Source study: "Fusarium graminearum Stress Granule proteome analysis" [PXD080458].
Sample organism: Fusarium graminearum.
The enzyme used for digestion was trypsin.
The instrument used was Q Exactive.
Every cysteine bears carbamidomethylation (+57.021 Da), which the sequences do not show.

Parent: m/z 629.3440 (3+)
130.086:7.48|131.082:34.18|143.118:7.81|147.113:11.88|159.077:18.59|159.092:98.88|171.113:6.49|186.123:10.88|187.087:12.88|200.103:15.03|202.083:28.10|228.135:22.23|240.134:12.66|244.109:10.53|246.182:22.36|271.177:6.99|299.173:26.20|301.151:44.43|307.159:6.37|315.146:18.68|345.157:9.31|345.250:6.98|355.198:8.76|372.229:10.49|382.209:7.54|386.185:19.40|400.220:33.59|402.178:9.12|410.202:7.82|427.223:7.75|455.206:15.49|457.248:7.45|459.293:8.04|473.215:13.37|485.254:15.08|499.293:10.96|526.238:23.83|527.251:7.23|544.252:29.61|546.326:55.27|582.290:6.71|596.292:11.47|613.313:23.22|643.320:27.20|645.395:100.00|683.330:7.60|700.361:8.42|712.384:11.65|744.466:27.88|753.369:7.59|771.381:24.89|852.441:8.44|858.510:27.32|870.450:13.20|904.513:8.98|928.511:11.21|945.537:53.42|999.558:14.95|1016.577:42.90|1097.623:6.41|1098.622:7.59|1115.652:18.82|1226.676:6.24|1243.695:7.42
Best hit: SAWGAAVQVASNVVSNVVK (prob. 99%)
PTMs: none | Formula: C83H136N24O26 | Monoisotopic mass: 1885.0058 Da | Share of listed intensity explained: 82% | Cleavages seen: 17 of 18 | Protein match: Uncharacterized protein (FUG_LOCUS562294, A0A4U9F5E6) | Location: 59-77 | Measured neutral mass: 1885.010 Da | Peptide ends: one end was not made by the enzyme | Order not shown by the fragments: S1-A2
Interpreted peaks: 130.09 (y1-NH3) | 131.08 (a2) | 143.12 (int(AV-CO)) | 147.11 (y1) | 159.08 (b2) | 159.09 (Imm-W) | 171.11 (int(AV)) | 200.10 (int(GAA)) | 202.08 (int(SN)) | 228.14 (int(VQ)) | 244.11 (int(WG)) | 246.18 (y2) | 299.17 (int(AVQ)) | 301.15 (int(SNV)) | 315.15 (int(AWG)) | 345.16 (b3) | 345.25 (y3) | 386.19 (int(AWGA)) | 400.22 (int(SNVV)) | 402.18 (b4) | 455.21 (b5-H2O) | 459.29 (y4) | 473.22 (b5) | 526.24 (b6-H2O) | 544.25 (b6) | 546.33 (y5) | 643.32 (b7) | 645.40 (y6) | 744.47 (y7) | 753.37 (b8-H2O) | 771.38 (b8) | 852.44 (b9-H2O) | 858.51 (y8) | 870.45 (b9) | 928.51 (y9-NH3) | 945.54 (y9) | 999.56 (y10-NH3) | 1016.58 (y10) | 1098.62 (y11-NH3) | 1115.65 (y11) | 1226.68 (y12-NH3) | 1243.70 (y12)